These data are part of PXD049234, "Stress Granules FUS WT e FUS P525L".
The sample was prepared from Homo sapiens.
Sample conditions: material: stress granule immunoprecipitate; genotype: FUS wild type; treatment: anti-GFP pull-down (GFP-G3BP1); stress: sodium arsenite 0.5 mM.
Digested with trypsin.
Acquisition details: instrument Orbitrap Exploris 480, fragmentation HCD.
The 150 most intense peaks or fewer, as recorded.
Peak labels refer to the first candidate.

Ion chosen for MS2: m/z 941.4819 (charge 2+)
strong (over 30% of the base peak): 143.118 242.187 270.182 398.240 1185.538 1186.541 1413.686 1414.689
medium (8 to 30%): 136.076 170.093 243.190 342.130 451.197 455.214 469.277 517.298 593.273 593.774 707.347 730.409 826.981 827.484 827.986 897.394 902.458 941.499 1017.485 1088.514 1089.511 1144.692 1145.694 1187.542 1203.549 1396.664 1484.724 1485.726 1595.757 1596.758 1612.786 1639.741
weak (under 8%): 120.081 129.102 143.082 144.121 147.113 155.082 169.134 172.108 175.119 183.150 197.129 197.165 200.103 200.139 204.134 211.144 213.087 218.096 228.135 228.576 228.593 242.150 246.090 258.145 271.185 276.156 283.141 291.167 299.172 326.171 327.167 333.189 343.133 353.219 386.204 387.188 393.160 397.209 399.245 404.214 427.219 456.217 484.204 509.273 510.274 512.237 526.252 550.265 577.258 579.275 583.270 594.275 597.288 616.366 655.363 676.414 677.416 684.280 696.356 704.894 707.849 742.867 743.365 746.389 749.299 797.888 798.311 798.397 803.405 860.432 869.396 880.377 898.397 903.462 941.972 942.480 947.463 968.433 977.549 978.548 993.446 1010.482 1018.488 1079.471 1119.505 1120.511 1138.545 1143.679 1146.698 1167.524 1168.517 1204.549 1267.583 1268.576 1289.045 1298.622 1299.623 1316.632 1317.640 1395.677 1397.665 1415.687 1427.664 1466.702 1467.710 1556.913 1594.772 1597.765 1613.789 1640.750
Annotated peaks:
m/z 147.113: y1 +K
m/z 276.156: y2 +E
m/z 404.214: y3 +Q
m/z 517.298: y4 +L
m/z 616.366: y5 +V
m/z 730.409: y6 +N
m/z 902.458: y8 +GD
m/z 1017.485: y9 +D
m/z 1088.514: y10 +A
m/z 1203.549: y11 +D
m/z 1316.632: y12 +L
m/z 1413.686: y13 +P
m/z 707.347: y13^2
m/z 1484.724: y14 +A
m/z 742.867: y14^2
m/z 1612.786: y15 +Q
m/z 270.182: b2 +[Carbamidomethyl]-LV
m/z 398.240: b3 +Q
m/z 469.277: b4 +A
m/z 129.102: y1-H2O
m/z 258.145: y2-H2O
m/z 386.204: y3-H2O
m/z 387.188: y3-NH3
m/z 1185.538: y11-H2O
m/z 593.273: y11-H2O^2
m/z 1298.622: y12-H2O
m/z 1395.677: y13-H2O
m/z 1396.664: y13-NH3
m/z 1466.702: y14-H2O
m/z 1594.772: y15-H2O
m/z 1595.757: y15-NH3
m/z 797.888: y15-H2O^2
m/z 143.118: a1
m/z 242.187: a2
m/z 172.108: int(QA-CO)
m/z 183.150: int(PL-CO)
m/z 200.103: int(QA)
m/z 200.139: int(VQ-CO)
m/z 211.144: int(PL)
m/z 228.135: int(VQ)
m/z 242.150: int(LQ)
m/z 299.172: int(VQA)
m/z 326.171: int(PLD)
m/z 397.209: int(APLD)
m/z 512.237: int(PLDAD)
m/z 144.121: a1+i
m/z 243.190: a2+i
m/z 271.185: b2+i
m/z 399.245: b3+i
m/z 593.774: y11-H2O^2+i
m/z 594.275: y11-H2O^2+2i
m/z 707.849: y13^2+i
m/z 743.365: y14^2+i
m/z 798.397: y15-H2O^2+i
m/z 903.462: y8+i
m/z 1018.488: y9+i
m/z 1089.511: y10+i
m/z 1186.541: y11-H2O+i
m/z 1187.542: y11-H2O+2i
m/z 1204.549: y11+i
m/z 1299.623: y12-H2O+i
m/z 1317.640: y12+i
m/z 1397.665: y13-NH3+i
m/z 1414.689: y13+i
m/z 1415.687: y13+2i
m/z 1467.710: y14-H2O+i
m/z 1485.726: y14+i
m/z 1596.758: y15-NH3+i
m/z 1597.765: y15-NH3+2i
m/z 1613.789: y15+i
Peptide candidates: {"[Carbamidomethyl]-LVQAPLDADGDNVLQEK": "likely"}